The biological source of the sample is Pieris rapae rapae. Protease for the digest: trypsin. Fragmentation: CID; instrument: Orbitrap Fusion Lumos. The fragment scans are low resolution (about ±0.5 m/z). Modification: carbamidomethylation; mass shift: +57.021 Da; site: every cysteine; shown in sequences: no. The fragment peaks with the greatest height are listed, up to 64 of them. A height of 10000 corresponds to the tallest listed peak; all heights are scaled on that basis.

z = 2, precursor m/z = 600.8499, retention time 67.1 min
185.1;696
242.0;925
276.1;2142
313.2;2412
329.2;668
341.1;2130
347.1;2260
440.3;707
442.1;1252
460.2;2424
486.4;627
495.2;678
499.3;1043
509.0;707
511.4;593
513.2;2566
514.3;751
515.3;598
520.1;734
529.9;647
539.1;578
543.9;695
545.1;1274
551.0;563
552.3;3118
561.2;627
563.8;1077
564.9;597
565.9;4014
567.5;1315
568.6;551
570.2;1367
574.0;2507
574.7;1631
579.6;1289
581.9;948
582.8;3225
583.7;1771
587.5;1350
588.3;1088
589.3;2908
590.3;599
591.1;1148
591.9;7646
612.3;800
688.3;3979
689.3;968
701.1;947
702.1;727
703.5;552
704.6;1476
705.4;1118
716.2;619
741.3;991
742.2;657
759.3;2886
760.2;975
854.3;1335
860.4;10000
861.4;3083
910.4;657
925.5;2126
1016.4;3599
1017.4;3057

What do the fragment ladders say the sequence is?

Charge 2+ and m/z 600.8499 put the neutral mass of the precursor at 1199.685 Da.

y ions in order from the C-terminus, measured from water plus a proton (19.018):
y2 276.1: +257.1 = maybe A + W, or C(+57.02) + P, or E + K/Q, or R + T; order not shown
y3 347.1: +71.0 = A
y4 460.2: +113.1 = L/I
y5 589.3: +129.1 = E
y6 688.3: +99.0 = V
y7 759.3: +71.0 = A
y8 860.4: +101.1 = T
y 1016.4: +156.0 = maybe R, or G + V; order not shown
End of the y ladder to MH+: 184.3 = maybe A + L/I, or P + S; order not shown

b ions, from the N-terminus, starting at a proton (1.007):
b2 185.1: +184.1 = maybe A + L/I, or P + S; order not shown
b3 242.0: +56.9 = G
b4 341.1: +99.1 = V
b5 442.1: +101.0 = T
b6 513.2: +71.1 = A
b7 612.3: +99.1 = V
b8 741.3: +129.0 = E
b9 854.3: +113.0 = L/I
b10 925.5: +71.2 = A
From the final b ion to the whole peptide (MH+ minus water): 257.2 = maybe A + W, or C(+57.02) + P, or E + K/Q, or R + T; order not shown

That gives (184.1 Da)GVTAVELA(257.1 Da); these steps do not settle the rest. Mass does not tell L from I, so L stands for either.

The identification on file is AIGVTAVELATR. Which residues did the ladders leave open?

Gap 184.1 -> AI (184.121)
Gap 257.1 -> TR (257.149)
Its calculated mass is 1199.687 Da, and the precursor gives 1199.685.

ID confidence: 0.99
Matched peaks:
b2	185.1
b3	242.0
y2	276.1
a4	313.2
y3-H2O	329.2
b4	341.1
y3	347.1
b5	442.1
y4	460.2
b6-H2O	495.2
b6	513.2
b6+i	514.3
y5	589.3
y5+i	590.3
prec-H2O²⁺	591.9
b7	612.3
y6	688.3
y6+i	689.3
b8	741.3
y7	759.3
y7+i	760.2
b9	854.3
y8	860.4
y8+i	861.4
b10	925.5
y10	1016.4